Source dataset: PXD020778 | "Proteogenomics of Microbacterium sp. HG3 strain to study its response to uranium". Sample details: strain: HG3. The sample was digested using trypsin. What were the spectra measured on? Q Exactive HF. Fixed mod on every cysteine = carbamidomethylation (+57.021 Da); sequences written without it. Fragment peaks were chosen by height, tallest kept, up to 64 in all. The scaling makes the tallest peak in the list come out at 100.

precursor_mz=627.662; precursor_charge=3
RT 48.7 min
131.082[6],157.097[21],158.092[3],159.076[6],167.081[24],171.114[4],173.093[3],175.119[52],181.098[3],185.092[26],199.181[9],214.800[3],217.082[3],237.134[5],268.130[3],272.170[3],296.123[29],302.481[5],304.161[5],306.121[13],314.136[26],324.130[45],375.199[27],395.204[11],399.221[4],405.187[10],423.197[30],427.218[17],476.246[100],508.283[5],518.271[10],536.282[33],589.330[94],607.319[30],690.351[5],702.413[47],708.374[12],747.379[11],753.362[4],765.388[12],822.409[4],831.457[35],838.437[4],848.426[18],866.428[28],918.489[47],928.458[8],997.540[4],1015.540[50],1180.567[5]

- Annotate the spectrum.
  m/z 175.119: y1 +R
m/z 304.161: y2 +E
m/z 375.199: y3 +A
m/z 476.246: y4 +T
m/z 589.330: y5 +I
m/z 702.413: y6 +L
m/z 831.457: y7 +E
m/z 918.489: y8 +S
m/z 1015.540: y9 +P
m/z 324.130: b3 +EGH
m/z 423.197: b4 +V
m/z 536.282: b5 +I
m/z 607.319: b6 +A
m/z 708.374: b7 +T
m/z 765.388: b8 +G
m/z 866.428: b9 +T
m/z 158.092: y1-NH3
m/z 997.540: y9-H2O
m/z 306.121: b3-H2O
m/z 405.187: b4-H2O
m/z 518.271: b5-H2O
m/z 690.351: b7-H2O
m/z 747.379: b8-H2O
m/z 848.426: b9-H2O
m/z 159.076: a2
m/z 395.204: a4
m/z 838.437: a9
m/z 157.097: int. PS-CO
m/z 167.081: int. PS-H2O
m/z 173.093: int. AT
m/z 185.092: int. PS
m/z 217.082: int. SE
m/z 237.134: int. HV
m/z 296.123: int. PSE-H2O
m/z 314.136: int. PSE
m/z 427.218: int. PSEL

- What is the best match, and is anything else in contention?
  EGHVIATGTPSELITAER [confident]

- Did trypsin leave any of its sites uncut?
  None.

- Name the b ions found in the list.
  b3, b4, b5, b6, b7, b8 and b9.

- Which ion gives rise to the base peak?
  m/z 476.246 is y4: the last 4 residues (TAER), charge 1+.